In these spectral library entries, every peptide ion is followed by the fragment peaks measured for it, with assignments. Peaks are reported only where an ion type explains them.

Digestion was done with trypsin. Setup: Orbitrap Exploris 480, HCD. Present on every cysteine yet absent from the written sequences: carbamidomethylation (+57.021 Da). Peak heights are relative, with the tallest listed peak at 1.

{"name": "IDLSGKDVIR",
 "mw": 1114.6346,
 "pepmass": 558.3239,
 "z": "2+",
 "mass_to_charge": [774.445,501.782,444.268,229.118,687.414,887.527,1002.556,387.727,201.123,175.119,185.165,549.322,387.271,630.393,344.210,435.265,342.204,186.124,492.776,213.160],
 "relInt": [1.000,0.858,0.813,0.599,0.513,0.462,0.419,0.414,0.365,0.227,0.223,0.178,0.170,0.095,0.084,0.083,0.080,0.074,0.071,0.063],
 "label": ["y7","y9^2","y8^2","b2","y6","y8","y9","y7^2","a2","y1","VI-28 internal","precursor-18^2","y3","y5","y6^2","y8-18^2","b3","GK internal","y9-18^2","VI internal"]}
Posterior probability: 99%